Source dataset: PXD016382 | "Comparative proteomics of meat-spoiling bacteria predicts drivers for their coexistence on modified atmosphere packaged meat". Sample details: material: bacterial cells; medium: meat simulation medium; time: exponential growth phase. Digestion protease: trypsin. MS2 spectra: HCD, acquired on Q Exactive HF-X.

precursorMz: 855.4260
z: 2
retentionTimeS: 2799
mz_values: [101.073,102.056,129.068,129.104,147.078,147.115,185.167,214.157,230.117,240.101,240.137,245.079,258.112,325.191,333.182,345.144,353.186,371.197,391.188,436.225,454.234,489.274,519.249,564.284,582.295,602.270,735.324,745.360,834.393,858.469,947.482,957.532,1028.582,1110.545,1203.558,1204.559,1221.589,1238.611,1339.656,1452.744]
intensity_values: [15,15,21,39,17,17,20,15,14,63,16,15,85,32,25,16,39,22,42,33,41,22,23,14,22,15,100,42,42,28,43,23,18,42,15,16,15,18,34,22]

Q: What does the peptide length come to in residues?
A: 14 residues.

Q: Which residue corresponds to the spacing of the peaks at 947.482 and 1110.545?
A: A difference of 163.063 is observed; it matches tyrosine (Y), residue mass 163.063.

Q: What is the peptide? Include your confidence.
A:
- EQLTQYLVSEQKED - 0.99

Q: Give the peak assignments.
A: [(101.073, "imm(Q)"), (102.056, "a1+"), (230.117, "a2+"), (240.101, "b2-H2O+"), (245.079, "y2-H2O+"), (258.112, "b2+"), (345.144, "internal SEQ"), (353.186, "b3-H2O+"), (371.197, "b3+"), (391.188, "y3+"), (454.234, "b4-H2O+"), (519.249, "y4+"), (582.295, "b5-H2O+"), (735.324, "y6+"), (745.360, "b6-H2O+"), (834.393, "y7+"), (947.482, "y8+"), (1110.545, "y9+"), (1221.589, "y10-NH3+"), (1238.611, "y10+"), (1339.656, "y11+"), (1452.744, "y12+")]

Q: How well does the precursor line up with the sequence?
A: Theoretical m/z 855.4151; mass error +12.8 ppm.